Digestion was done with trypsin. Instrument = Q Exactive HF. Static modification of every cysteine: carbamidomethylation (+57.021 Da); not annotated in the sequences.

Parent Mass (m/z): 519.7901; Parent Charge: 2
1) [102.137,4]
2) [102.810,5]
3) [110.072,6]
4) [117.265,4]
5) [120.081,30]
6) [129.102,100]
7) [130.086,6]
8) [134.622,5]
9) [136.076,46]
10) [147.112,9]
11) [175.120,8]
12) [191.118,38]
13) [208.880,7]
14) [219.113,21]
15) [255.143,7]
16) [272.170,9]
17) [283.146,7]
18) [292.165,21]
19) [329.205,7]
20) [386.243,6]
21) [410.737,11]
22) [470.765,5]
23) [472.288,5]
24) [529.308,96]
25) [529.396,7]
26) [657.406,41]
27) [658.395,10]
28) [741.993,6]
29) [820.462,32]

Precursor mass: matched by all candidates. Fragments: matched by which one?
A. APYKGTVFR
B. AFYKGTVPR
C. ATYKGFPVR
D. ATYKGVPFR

B (AFYKGTVPR).

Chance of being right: 99%
Assignments: 175.120 y1, 272.170 y2, 472.288 y4, 529.308 y5, 657.406 y6, 329.205 y6^2+, 820.462 y7, 410.737 y7^2+, 219.113 b2, 255.143 y2-NH3, 191.118 a2, 292.165 internal-YK, 120.081 imm. F, 136.076 imm. Y